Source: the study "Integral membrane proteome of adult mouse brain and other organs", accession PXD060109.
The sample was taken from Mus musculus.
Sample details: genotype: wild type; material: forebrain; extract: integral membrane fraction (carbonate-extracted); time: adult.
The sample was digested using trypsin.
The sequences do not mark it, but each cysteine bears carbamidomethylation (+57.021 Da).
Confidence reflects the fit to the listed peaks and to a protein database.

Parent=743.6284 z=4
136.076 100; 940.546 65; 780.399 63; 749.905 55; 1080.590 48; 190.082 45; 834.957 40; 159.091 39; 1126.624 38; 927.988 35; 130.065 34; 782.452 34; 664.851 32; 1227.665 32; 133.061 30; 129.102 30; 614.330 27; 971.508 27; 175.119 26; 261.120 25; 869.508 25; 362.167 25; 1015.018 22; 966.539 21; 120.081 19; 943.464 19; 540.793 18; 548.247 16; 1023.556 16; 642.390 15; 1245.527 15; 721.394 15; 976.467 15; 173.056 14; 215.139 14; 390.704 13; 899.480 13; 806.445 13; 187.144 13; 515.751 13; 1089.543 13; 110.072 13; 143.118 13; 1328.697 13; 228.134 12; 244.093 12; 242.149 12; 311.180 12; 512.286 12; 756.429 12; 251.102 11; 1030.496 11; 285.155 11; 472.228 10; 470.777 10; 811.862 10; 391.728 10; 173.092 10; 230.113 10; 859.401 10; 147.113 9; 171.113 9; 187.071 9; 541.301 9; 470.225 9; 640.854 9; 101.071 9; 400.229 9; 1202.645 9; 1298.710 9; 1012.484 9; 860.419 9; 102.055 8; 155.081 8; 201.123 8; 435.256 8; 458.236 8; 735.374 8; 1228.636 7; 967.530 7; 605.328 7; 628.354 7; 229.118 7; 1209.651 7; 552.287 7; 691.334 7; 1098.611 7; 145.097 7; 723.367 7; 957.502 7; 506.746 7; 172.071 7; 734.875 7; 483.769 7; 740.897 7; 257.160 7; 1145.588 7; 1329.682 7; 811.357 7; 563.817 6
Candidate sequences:
1. GPRPGSLDYSSGEGLGLTFGGPSPGPVKER 99%
PTMs: none
Formula: C130H203N37O43
Monoisotopic mass: 2970.4835 Da
Error: +0.3 ppm
Intensity explained: 54%
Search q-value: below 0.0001
Residues the ladder does not order: G1-P2, P4-S6, L7-D8, P22-S23, P24-E29
Annotation:
mz,ion
136.076,immonium Y
780.399,b8
749.905,y15++
1080.590,y11
834.957,y17++
927.988,y19++
782.452,y7
664.851,y13++
614.330,y12++
971.508,y20++
175.119,y1
1015.018,y21++
966.539,y9
120.081,immonium F
943.464,b9
540.793,y11++
1023.556,y10
721.394,y14++
215.139,int. LT
390.704,b8++
899.480,y18++
806.445,y16++
187.144,int. LT-CO
515.751,b10++
143.118,int. GL-CO
1328.697,y13
228.134,int. GLG
244.093,int. GEG
311.180,b3
512.286,y10++
251.102,int. YS
1030.496,b10
391.728,y7++
171.113,int. GL
187.071,int. GE
470.225,int. PGSLD
1012.484,b10-H2O
102.055,immonium E
155.081,b2
201.123,int. SL
605.328,y12-H2O++
229.118,int. LD
552.287,b6
506.746,b10-H2O++
483.769,y9++
740.897,y15-H2O++
257.160,y4-H2O++